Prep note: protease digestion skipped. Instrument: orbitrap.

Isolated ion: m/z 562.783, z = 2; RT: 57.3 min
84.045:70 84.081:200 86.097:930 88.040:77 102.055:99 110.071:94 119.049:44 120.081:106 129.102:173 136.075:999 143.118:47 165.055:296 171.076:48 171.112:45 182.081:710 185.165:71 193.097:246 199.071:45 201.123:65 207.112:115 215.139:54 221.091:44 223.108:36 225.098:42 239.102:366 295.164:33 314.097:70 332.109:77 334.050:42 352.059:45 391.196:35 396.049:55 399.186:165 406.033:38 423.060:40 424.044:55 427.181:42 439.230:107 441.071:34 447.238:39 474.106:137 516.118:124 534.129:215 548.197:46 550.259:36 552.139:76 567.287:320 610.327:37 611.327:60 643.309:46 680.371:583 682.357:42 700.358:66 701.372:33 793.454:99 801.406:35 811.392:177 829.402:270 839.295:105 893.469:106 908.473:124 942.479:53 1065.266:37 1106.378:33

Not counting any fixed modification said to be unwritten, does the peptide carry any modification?
Nope.

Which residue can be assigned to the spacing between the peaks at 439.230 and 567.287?
It works out to 128.057, which fits glutamine (Q) (residue mass 128.059).

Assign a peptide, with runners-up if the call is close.
ESDILQRTY
Chance of being right: 99%

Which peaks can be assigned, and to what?
immonium E-18 = 84.045 | immonium L/I = 86.097 | immonium D = 88.040 | a1 = 102.055 | immonium Y = 136.075 | y1 = 182.081 | b2-18 = 199.071 | b3-18 = 314.097 | b3 = 332.109 | b4-18 = 427.181 | y3 = 439.230 | y4-17 = 550.259 | y4 = 567.287 | y5 = 680.371 | y6 = 793.454 | y7 = 908.473

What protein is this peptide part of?
Peripheral plasma membrane protein CASK (CASK, O14936), residues 878 to 886.

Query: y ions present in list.
y1, y3, y4, y5, y6 and y7.

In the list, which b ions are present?
b3.

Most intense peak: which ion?
The ion immonium Y accounts for m/z 136.075: the immonium ion of tyrosine.